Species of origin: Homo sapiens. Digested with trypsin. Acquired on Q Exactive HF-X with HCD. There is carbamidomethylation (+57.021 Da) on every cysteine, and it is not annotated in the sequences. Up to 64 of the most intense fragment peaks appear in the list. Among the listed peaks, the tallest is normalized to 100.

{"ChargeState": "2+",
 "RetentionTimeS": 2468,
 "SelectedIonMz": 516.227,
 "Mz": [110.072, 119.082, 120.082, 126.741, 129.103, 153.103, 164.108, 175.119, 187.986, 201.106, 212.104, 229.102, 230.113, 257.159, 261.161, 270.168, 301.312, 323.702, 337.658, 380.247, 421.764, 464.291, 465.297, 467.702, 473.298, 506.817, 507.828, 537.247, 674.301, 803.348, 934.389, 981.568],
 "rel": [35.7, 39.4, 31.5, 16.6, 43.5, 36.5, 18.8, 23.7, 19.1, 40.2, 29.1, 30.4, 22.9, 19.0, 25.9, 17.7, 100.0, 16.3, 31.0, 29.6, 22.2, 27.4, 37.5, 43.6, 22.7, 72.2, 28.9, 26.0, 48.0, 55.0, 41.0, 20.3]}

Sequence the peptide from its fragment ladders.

The precursor's neutral mass is 1030.439 Da, given m/z 516.227 and charge 2+.

In the y series, reading runs from the C-terminus and begins at water plus a proton (19.018):
y1 175.119: +156.101 = R
y? 537.247: +362.128 = a stretch that the mass alone does not identify
y? 674.301: +137.054 = H
y? 803.348: +129.047 = E
y? 934.389: +131.041 = M
MH+ - last y ion: 97.06 = P

Result: PMEH[362.128 Da]R, incomplete where a mass is shown.

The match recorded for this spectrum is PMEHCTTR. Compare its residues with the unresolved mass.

Gap 362.128 -> C(+57.02)TT (362.126)
Calculated mass 1030.432 Da; observed 1030.439 Da.

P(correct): 99%
Ion assignments: y1+ at 175.119; y4+ at 537.247; y5+ at 674.301; y5++ at 337.658; y6+ at 803.348; y7+ at 934.389; y7++ at 467.702; b2+ at 229.102; a2+ at 201.106; H immonium at 110.072